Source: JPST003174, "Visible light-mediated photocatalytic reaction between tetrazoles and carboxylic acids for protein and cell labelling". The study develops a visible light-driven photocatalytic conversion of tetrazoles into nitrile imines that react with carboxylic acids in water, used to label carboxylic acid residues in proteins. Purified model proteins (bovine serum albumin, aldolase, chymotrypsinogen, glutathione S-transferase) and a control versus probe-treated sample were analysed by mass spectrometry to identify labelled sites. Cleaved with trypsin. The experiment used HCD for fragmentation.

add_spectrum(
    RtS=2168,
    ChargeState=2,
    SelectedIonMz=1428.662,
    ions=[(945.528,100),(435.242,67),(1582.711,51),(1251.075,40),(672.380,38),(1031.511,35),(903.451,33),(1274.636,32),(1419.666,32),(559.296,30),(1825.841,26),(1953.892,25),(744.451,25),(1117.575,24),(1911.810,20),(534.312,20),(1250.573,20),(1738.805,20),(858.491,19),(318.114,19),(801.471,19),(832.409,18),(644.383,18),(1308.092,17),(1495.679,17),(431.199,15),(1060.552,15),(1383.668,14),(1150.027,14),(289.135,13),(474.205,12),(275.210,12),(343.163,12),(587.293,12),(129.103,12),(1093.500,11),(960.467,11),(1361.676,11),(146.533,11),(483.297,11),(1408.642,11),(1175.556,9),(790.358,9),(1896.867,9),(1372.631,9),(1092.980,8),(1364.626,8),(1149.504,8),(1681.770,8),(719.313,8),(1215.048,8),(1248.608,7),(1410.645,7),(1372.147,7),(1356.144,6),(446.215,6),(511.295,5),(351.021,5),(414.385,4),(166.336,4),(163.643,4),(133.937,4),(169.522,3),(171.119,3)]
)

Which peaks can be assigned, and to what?
mz,ion
129.103,y1-H2O
275.210,y2
289.135,int. C[+57.0215]K
318.114,int. DAM
431.199,int. DAMI
435.242,y3
534.312,y4
559.296,b5
644.383,a6
672.380,b6
744.451,y6
801.471,y7
832.409,b7
858.491,y8
903.451,b8
945.528,y9
960.467,b9
1031.511,b10
1060.552,y10
1092.980,y22++
1117.575,y11
1175.556,b12
1215.048,y24++
1248.608,y12
1250.573,y25++
1251.075,y25++ isotope
1274.636,b13
1308.092,y26++
1361.676,b14
1372.147,y27++
1408.642,y13
1419.666,parent-H2O++
1495.679,y14
1582.711,y15
1681.770,y16
1738.805,y17
1825.841,y18
1896.867,y19
1911.810,b19
1953.892,y20

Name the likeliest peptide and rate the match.
IKDAMIC[+57.0215]AGASGVSSC[+57.0215]MGDSGGPLVC[+57.0215]KK - secure, 99%

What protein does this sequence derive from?
Chymotrypsinogen A (P00766, Bos taurus), residues 176 to 203 (shared; other genes: 1).

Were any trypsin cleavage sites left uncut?
2 in total, after K2 and K27.